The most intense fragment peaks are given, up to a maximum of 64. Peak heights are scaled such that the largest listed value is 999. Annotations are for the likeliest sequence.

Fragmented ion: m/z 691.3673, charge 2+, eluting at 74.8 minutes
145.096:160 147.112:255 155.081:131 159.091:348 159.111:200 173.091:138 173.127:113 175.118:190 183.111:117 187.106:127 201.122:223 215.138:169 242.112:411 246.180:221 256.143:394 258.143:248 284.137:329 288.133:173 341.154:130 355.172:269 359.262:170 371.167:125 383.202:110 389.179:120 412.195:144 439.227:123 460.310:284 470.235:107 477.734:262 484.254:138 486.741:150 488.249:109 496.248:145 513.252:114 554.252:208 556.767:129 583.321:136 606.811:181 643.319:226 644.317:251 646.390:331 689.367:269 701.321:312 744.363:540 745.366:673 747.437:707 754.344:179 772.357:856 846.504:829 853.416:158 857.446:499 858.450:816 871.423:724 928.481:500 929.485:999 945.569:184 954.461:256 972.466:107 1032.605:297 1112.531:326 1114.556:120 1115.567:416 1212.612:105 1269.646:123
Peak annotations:
| m/z | ion |
|---|---|
| 175.118 | y1 +R |
| 496.248 | y4 +SFS |
| 643.319 | y5 +F |
| 744.363 | y6 +T |
| 857.446 | y7 +L |
| 928.481 | y8 +A |
| 1114.556 | y9 +W |
| 159.091 | immonium W |
Match: LGPWALTFSFSR
Reliability: 0.90
Mods: none; Molecular formula: C67H96N16O16; Precursor error: +0.7 ppm; Backbone bonds with an ion: 7 of 11; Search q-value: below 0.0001; Protein match: Fructose-bisphosphate aldolase (PTTT1_LOCUS32961, A0A8J9TRB0); Precursor neutral mass: 1380.720 Da

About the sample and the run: The sample material stems from Phaeodactylum tricornutum. Experimental condition: material: cells. The digest was prepared with trypsin. Spectra from Q Exactive Plus.